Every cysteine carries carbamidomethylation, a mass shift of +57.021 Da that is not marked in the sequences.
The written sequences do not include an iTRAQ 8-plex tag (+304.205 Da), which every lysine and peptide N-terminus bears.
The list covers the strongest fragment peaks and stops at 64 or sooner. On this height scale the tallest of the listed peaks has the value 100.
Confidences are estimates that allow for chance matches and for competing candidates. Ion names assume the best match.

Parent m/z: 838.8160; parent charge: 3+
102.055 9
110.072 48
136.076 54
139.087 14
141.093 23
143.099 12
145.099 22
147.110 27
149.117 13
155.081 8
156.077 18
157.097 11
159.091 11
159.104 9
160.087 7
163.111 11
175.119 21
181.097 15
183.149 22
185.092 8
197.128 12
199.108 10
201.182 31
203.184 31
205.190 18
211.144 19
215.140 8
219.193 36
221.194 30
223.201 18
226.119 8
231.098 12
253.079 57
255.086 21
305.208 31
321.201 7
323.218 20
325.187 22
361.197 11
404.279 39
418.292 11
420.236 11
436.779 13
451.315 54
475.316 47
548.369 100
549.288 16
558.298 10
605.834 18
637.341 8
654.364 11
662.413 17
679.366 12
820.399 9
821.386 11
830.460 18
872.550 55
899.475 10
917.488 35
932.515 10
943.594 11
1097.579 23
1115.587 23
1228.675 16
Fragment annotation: {"451.315": "y1 +K", "548.369": "y2 +P", "662.413": "y3 +N", "872.550": "y5 +PL", "436.779": "y5(2+)", "943.594": "y6 +A", "404.279": "b1 +V", "475.316": "b2 +A", "830.460": "b5 +PEE", "917.488": "b6 +S", "1115.587": "b8 +PT", "1228.675": "b9 +L", "899.475": "b6-H2O", "1097.579": "b8-H2O", "325.187": "PLN internal", "102.055": "imm(E)"}
What it could be:
  VAPEESPTLLTEAPLNPK [99%]
Error: +2.4 ppm | Explained intensity: 36% | Cleavages seen: 11 of 17 | Residues the ladder does not order: P3-E5, P7-T8, L10-E12, P14-L15

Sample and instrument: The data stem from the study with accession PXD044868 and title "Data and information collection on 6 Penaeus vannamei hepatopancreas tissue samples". Sample from Penaeus vannamei. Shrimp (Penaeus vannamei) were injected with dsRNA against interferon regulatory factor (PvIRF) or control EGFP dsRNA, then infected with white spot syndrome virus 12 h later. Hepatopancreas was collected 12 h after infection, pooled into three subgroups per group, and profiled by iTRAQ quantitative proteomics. The sample: material: hepatopancreas; treatment: white spot syndrome virus infection; time: 12 h post infection. The protease here was trypsin. Instrument of acquisition: Q Exactive HF.